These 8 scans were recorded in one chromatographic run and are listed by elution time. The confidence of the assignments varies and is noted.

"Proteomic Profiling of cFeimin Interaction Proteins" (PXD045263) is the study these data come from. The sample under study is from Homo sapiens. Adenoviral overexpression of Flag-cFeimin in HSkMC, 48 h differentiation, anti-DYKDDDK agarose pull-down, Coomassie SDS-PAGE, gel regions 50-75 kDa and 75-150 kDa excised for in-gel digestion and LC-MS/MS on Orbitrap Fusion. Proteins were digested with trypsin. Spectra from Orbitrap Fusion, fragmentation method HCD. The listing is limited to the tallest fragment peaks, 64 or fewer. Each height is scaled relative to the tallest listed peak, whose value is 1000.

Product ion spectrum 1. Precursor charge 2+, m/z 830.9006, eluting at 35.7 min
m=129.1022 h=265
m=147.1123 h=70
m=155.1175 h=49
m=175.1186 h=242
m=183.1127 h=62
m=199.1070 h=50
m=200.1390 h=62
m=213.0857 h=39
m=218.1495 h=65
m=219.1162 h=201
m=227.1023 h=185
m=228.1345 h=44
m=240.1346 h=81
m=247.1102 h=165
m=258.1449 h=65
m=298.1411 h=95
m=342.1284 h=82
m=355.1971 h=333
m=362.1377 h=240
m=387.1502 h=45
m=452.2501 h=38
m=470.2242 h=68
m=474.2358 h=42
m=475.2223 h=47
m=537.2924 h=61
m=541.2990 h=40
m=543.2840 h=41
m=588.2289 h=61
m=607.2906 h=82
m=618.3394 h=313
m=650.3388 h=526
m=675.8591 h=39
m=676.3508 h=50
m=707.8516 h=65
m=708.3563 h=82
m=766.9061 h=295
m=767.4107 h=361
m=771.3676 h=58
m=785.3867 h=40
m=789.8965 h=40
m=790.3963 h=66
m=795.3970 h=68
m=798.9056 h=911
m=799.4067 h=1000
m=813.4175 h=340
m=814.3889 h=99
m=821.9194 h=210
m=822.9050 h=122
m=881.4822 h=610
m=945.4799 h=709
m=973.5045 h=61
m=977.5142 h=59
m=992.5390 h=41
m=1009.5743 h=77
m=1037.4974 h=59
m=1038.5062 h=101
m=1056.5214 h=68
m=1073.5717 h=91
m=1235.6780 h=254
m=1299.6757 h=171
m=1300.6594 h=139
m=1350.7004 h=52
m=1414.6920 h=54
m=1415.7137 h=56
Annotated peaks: 175.1186 -> y1, 607.2906 -> y5, 945.4799 -> y8, 1073.5717 -> y9, 537.2924 -> y9^2+, 1299.6757 -> y11, 650.3388 -> y11^2+, 1414.6920 -> y12, 707.8516 -> y12^2+, 247.1102 -> b2, 362.1377 -> b3, 588.2289 -> b5, 543.2840 -> y5-CH4SO, 881.4822 -> y8-CH4SO, 1009.5743 -> y9-CH4SO, 1235.6780 -> y11-CH4SO, 618.3394 -> y11-CH4SO^2+, 1350.7004 -> y12-CH4SO, 183.1127 -> b2-CH4SO, 298.1411 -> b3-CH4SO, 1037.4974 -> b9-NH3, 219.1162 -> a2, 798.9056 -> parent-CH4SO^2+, 342.1284 -> internal DPE, 355.1971 -> internal PEK, 452.2501 -> internal PEKP, 470.2242 -> internal DPEK, 708.3563 -> y12^2+ iso1, 799.4067 -> parent-CH4SO^2+ iso1
Potential peptides:
* M[Oxidation]VDPEKPQLGM[Oxidation]IDR	very likely, 90%
Taxon: Homo sapiens

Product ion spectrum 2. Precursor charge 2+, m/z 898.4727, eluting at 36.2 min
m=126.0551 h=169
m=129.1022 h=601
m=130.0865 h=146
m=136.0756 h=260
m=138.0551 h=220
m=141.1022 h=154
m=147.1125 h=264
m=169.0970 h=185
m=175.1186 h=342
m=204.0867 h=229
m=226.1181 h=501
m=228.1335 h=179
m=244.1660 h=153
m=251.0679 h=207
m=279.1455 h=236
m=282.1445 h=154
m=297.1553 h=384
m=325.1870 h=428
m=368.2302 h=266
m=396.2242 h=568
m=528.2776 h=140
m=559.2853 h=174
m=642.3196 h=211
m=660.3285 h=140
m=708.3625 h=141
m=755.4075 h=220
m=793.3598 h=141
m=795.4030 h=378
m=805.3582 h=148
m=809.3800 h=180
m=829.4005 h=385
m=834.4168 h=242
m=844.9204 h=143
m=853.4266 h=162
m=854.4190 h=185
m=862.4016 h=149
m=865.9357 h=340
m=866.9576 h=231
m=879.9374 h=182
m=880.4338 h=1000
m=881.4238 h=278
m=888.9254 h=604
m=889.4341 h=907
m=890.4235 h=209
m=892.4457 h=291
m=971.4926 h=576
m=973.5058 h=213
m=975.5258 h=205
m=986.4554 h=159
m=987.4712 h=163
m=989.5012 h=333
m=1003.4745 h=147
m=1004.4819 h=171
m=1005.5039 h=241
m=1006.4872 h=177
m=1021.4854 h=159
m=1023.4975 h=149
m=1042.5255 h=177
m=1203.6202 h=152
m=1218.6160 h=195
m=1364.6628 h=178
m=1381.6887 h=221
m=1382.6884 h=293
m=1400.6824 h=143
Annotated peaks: none
Potential peptides: unknown

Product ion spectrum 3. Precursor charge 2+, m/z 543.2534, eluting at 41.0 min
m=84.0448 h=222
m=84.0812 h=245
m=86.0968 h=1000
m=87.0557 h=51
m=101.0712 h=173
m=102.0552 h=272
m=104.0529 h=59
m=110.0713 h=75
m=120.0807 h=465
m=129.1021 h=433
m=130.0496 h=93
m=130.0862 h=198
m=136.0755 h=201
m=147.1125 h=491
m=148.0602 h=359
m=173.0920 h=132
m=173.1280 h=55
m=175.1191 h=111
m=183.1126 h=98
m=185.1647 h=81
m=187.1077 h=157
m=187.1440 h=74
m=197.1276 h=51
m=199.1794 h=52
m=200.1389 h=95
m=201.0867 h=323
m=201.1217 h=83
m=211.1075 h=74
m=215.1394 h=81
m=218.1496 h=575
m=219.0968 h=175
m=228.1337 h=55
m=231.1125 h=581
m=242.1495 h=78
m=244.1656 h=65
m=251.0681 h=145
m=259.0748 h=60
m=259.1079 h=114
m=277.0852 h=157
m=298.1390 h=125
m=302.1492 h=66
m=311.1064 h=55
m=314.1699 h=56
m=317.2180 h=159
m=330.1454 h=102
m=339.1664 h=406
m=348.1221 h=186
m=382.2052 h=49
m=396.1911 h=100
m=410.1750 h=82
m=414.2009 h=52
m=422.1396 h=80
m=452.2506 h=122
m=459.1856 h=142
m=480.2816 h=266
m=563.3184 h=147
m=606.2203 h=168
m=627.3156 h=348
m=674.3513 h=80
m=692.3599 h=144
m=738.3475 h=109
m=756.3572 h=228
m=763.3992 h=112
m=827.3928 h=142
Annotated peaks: 147.1125 -> y1, 218.1496 -> y2, 317.2180 -> y3, 480.2816 -> y4, 627.3156 -> y5, 756.3572 -> y6, 827.3928 -> y7, 414.2009 -> y7^2+, 259.1079 -> b2, 330.1454 -> b3, 459.1856 -> b4, 606.2203 -> b5, 129.1021 -> y1-H2O, 130.0862 -> y1-NH3, 200.1389 -> y2-H2O, 201.1217 -> y2-NH3, 563.3184 -> y5-CH4SO, 692.3599 -> y6-CH4SO, 738.3475 -> y6-H2O, 763.3992 -> y7-CH4SO, 382.2052 -> y7-CH4SO^2+, 84.0448 -> a1, 231.1125 -> a2, 302.1492 -> a3, 173.0920 -> internal AE-CO, 201.0867 -> internal AE, 259.0748 -> internal EM[Oxidation]-H2O, 277.0852 -> internal EM[Oxidation], 311.1064 -> internal M[Oxidation]Y, 348.1221 -> internal AEM[Oxidation], 410.1750 -> internal M[Oxidation]YV, 84.0812 -> immonium K-NH3, 101.0712 -> immonium Q, 102.0552 -> immonium E, 104.0529 -> immonium M, 120.0807 -> immonium F, 136.0755 -> immonium Y
Potential peptides:
* [Gln->pyro-Glu]-QFAEM[Oxidation]YVAK	near certain, 99%
Taxon: Homo sapiens

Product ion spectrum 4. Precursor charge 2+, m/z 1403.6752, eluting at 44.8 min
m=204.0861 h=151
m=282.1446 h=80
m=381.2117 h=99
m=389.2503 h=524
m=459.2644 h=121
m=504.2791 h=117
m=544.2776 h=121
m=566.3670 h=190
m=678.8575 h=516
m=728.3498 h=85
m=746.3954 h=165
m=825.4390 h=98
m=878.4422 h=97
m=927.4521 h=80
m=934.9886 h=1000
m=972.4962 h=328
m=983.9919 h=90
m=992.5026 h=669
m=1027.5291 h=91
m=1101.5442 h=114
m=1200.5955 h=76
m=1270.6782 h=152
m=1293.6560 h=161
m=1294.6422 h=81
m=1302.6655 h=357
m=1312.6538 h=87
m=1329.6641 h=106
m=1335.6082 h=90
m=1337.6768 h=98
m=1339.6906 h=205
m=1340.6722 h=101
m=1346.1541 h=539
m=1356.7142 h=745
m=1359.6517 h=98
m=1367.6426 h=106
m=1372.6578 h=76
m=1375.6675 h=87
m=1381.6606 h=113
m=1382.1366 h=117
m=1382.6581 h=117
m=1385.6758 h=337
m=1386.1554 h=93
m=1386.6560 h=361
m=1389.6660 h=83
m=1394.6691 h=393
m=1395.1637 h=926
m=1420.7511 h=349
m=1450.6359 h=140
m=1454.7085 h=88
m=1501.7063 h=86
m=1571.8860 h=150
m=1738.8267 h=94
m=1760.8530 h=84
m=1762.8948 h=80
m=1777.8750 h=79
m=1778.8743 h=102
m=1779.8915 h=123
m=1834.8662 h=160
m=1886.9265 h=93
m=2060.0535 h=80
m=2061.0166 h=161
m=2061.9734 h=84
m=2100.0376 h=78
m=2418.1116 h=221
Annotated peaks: 389.2503 -> y3, 504.2791 -> y4, 746.3954 -> y6, 972.4962 -> y8, 1101.5442 -> y9, 1356.7142 -> y11, 878.4422 -> y15^2+, 934.9886 -> y16^2+, 992.5026 -> y17^2+, 1346.1541 -> y24^2+, 1335.6082 -> b13, 1450.6359 -> b14, 1834.8662 -> b17, 2418.1116 -> b22, 1339.6906 -> y11-NH3, 1454.7085 -> y12-NH3, 983.9919 -> y17-NH3^2+, 1394.6691 -> parent-H2O^2+, 1395.1637 -> parent-NH3^2+
Potential peptides:
* DTSFLGSDDIGNIDVREPELEDLTR	very likely, 90%
Taxon: Homo sapiens

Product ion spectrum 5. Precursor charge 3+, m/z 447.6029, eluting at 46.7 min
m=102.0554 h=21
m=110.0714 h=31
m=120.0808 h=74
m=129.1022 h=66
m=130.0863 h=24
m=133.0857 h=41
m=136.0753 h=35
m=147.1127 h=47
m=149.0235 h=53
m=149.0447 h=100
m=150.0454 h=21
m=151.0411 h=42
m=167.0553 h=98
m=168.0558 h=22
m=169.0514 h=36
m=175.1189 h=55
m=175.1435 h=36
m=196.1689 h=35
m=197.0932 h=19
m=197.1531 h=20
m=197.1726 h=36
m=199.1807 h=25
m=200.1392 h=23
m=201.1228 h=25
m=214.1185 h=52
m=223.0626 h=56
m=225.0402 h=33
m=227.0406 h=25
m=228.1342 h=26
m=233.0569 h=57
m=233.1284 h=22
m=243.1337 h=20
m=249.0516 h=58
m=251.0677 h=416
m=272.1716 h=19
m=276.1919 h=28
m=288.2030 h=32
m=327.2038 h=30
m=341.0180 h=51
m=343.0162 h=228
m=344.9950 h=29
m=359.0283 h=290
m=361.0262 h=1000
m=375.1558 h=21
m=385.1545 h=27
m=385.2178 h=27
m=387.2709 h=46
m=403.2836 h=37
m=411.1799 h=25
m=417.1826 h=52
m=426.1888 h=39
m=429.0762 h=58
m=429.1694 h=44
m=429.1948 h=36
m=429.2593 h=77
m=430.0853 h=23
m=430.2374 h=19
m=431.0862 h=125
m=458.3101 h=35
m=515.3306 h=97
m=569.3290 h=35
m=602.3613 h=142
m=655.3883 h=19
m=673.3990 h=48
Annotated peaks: 175.1189 -> y1, 288.2030 -> y2, 387.2709 -> y3, 458.3101 -> y4, 515.3306 -> y5, 602.3613 -> y6, 673.3990 -> y7, 214.1185 -> b2, 327.2038 -> b3, 569.3290 -> b5, 655.3883 -> y7-H2O, 197.0932 -> b2-NH3, 102.0554 -> immonium E
Potential peptides:
* VNILEVASGAVLR	very likely, 90%
Taxon: Homo sapiens

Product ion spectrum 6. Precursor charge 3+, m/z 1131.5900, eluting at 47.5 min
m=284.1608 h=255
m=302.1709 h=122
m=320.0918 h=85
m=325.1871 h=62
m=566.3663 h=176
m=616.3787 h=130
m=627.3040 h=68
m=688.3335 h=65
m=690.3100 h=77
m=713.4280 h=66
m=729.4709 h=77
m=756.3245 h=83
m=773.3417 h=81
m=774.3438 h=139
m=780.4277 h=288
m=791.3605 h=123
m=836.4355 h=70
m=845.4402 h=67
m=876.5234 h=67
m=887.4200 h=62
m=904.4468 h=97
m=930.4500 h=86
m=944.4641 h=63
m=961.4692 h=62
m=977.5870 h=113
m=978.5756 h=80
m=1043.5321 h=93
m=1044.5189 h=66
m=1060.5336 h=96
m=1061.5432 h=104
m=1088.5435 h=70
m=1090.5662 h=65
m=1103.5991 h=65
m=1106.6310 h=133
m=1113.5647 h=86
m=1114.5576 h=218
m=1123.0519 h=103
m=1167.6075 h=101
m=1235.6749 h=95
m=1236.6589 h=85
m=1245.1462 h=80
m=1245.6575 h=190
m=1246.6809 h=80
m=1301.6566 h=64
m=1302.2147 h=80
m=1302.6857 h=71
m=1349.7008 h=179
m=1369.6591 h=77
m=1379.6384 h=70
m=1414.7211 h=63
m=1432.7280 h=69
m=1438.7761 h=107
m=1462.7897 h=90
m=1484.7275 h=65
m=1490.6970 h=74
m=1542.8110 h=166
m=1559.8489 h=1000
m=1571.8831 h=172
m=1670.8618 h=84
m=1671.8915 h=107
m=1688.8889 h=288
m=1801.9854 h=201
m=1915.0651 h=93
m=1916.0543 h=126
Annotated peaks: 616.3787 -> y5, 729.4709 -> y6, 876.5234 -> y7, 977.5870 -> y8, 1106.6310 -> y9, 1235.6749 -> y10, 1349.7008 -> y11, 1462.7897 -> y12, 1559.8489 -> y13, 780.4277 -> y13^2+, 1688.8889 -> y14, 1801.9854 -> y15, 1915.0651 -> y16, 1245.1462 -> y22^2+, 302.1709 -> b3, 791.3605 -> b7, 904.4468 -> b8, 961.4692 -> b9, 1060.5336 -> b10, 1379.6384 -> b13, 1542.8110 -> y13-NH3, 1670.8618 -> y14-H2O, 1671.8915 -> y14-NH3, 836.4355 -> y14-NH3^2+, 1236.6589 -> y22-NH3^2+, 284.1608 -> b3-H2O, 627.3040 -> b6-NH3, 773.3417 -> b7-H2O, 774.3438 -> b7-NH3, 887.4200 -> b8-NH3, 320.0918 -> internal GDM[Oxidation], 325.1871 -> internal PLN, 1061.5432 -> b10 iso1, 1245.6575 -> y22^2+ iso1, 1916.0543 -> y16 iso1
Potential peptides:
* TSLLDNM[Oxidation]IGVGDM[Oxidation]VLLEPLNEETFINNLKK	near certain, 99%
Taxon: Homo sapiens

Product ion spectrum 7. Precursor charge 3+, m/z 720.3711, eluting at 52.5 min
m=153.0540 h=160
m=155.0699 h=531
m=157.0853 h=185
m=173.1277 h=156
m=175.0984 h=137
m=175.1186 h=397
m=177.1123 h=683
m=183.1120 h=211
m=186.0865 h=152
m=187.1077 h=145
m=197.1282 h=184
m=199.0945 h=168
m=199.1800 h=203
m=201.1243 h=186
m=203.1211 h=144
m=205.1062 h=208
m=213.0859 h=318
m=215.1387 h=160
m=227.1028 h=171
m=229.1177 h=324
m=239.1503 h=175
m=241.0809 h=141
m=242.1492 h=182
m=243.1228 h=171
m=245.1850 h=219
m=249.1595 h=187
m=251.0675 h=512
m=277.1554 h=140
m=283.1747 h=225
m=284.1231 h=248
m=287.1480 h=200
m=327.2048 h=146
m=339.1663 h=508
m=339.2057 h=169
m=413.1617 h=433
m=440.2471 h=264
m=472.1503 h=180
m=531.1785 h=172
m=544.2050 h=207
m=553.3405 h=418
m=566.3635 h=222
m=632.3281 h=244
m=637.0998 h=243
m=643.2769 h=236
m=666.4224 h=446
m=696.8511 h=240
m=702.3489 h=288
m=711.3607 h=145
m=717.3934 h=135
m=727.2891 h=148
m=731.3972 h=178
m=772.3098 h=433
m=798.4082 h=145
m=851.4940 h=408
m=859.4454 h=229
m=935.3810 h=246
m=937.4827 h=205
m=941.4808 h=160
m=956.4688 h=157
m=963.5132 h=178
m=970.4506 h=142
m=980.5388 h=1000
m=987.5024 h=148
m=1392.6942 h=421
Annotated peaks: 245.1850 -> y2, 440.2471 -> b4, 666.4224 -> b6, 851.4940 -> b8, 980.5388 -> b9, 1392.6942 -> b13, 963.5132 -> b9-NH3, 284.1231 -> internal PDA, 413.1617 -> internal EPDA, 544.2050 -> internal PDAEM, 643.2769 -> internal PDAEMV
Potential peptides:
* TPIQILGQEPDAEMVEYLI	very likely, 90%
Taxon: Homo sapiens

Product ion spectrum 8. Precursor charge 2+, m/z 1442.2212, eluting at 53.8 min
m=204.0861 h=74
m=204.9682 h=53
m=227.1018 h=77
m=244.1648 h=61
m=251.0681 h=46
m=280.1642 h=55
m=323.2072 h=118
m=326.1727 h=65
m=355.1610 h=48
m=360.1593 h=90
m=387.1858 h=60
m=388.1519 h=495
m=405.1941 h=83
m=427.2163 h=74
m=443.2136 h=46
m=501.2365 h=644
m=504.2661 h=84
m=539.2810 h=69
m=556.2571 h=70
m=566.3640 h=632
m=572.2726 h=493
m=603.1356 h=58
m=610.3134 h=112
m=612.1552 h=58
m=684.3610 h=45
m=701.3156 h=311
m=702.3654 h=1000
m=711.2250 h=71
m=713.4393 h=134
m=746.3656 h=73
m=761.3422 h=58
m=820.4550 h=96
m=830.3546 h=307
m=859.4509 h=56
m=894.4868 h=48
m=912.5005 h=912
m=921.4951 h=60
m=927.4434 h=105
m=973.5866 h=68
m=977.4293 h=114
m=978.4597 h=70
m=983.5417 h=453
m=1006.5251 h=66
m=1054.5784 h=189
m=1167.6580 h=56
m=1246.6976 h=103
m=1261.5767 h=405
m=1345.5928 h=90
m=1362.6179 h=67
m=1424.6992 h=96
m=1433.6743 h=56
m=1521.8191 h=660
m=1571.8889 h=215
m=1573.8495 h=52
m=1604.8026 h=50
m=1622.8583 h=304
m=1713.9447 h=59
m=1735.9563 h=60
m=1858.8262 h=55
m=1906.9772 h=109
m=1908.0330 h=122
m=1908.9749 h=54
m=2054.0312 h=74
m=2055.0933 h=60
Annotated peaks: 405.1941 -> y3, 504.2661 -> y4, 702.3654 -> y6, 912.5005 -> y8, 983.5417 -> y9, 1054.5784 -> y10, 1167.6580 -> y11, 1521.8191 -> y14, 1622.8583 -> y15, 1735.9563 -> y16, 388.1519 -> b3, 501.2365 -> b4, 572.2726 -> b5, 701.3156 -> b6, 830.3546 -> b7, 977.4293 -> b8, 1261.5767 -> b11, 1362.6179 -> b12, 387.1858 -> y3-H2O, 684.3610 -> y6-H2O, 894.4868 -> y8-H2O, 1345.5928 -> b12-NH3, 360.1593 -> a3, 227.1018 -> internal PE, 355.1610 -> internal PEQ, 427.2163 -> internal PTVE, 443.2136 -> internal LAEE, 539.2810 -> internal PEQLA, 556.2571 -> internal PTVEE, 610.3134 -> internal PEQLAA
Potential peptides:
* [Acetyl]-MDVLAEEFGNLTPEQLAAPIPTVEEK	near certain, 99%
Taxon: Homo sapiens